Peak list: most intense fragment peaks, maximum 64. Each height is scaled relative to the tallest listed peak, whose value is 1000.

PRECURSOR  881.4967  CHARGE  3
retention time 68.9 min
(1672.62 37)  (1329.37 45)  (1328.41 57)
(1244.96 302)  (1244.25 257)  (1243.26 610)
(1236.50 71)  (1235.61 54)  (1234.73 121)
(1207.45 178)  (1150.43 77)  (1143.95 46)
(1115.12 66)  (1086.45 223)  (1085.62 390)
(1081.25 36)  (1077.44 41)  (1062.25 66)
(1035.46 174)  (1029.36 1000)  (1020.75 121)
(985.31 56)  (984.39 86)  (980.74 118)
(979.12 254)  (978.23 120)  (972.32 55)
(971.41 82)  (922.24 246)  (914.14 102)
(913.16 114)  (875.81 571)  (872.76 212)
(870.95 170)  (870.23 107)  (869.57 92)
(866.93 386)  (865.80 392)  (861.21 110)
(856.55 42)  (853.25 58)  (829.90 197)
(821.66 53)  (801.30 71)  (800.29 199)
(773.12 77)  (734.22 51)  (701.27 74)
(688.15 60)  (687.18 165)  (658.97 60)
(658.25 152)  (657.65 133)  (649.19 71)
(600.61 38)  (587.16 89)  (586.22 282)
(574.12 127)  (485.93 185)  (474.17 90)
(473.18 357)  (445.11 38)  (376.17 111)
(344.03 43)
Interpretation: [+229.1629]-NETIILANTENTELRDLPK[+229.1629]
Probability: 0.99
Alternative assignments: none in contention
Chemical formula: C109[13C]8H198N28[15N]2O38
Precursor error: -0.4 ppm
Matched intensity: 49%
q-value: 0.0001
Source protein: Twinfilin-1 (Twf1, Q91YR1)
Residues: 209-227
Species: Mus musculus
Measured neutral mass: 2641.468 Da
Stretches of unproven order: E2-T3, T9-E10, N11-E13, L14-R15
Annotated peaks: b16++ (1029.36) | y13++ (865.80) | y17++ or b17++ (1085.62) | y2 (473.18) | y3 (586.22) | y14++ (922.24) | b5 (800.29) | y12++ (829.90) | y6++ (485.93) | y16++ (1035.46) | b4 (687.18) | y9++ (658.25) | b3 (574.12) | y15++ (978.23) | y1 (376.17) | y2 13C (474.17) | y3 13C (587.16) | b7 (984.39) | b15++ (971.41) | y11++ (773.12) | y4 (701.27) | b5 13C (801.30) | b4 13C (688.15) | b7 13C (985.31) | b1 (344.03) | a2 (445.11) | b13 (1672.62)

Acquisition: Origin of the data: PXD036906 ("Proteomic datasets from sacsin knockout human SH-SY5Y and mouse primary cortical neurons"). The sample was obtained from Mus musculus. Enzymatic digestion was performed using trypsin. Fragmentation type: CID. Fragment m/z values are accurate only to about 0.5.